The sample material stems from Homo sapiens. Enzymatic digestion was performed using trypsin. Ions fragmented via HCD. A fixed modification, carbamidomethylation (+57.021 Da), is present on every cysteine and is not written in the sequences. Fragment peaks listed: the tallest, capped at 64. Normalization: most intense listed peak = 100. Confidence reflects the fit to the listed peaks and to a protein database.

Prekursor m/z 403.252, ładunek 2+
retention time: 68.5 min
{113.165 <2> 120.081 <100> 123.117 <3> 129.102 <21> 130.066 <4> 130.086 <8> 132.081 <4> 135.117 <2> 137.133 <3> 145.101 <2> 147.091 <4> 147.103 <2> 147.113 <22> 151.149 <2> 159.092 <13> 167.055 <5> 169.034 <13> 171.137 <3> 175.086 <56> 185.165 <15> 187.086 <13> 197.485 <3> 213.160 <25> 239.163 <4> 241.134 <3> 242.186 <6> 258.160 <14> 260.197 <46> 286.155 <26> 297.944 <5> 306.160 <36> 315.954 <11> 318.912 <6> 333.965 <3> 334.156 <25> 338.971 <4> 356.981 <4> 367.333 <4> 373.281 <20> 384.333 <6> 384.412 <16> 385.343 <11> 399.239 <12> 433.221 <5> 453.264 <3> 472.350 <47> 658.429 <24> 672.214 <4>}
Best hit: FWVILK
Assignment confidence: 95%
Formula: C43H64N8O7
Calculated monoisotopic mass: 804.4898 Da
Observed mass: 804.489 Da
Peak annotations: {"y_1": 147.11, "y_2": 260.20, "y_3": 373.28, "y_4": 472.35, "y_5": 658.43, "b_2": 334.16, "b_3": 433.22, "y_1-H2O": 129.10, "y_1-NH3": 130.09, "y_2-H2O": 242.19, "a_2": 306.16, "int VI-CO": 185.17, "int VI": 213.16, "int WV-CO": 258.16, "int WV": 286.16, "int WVI": 399.24, "immonium F": 120.08, "immonium W": 159.09}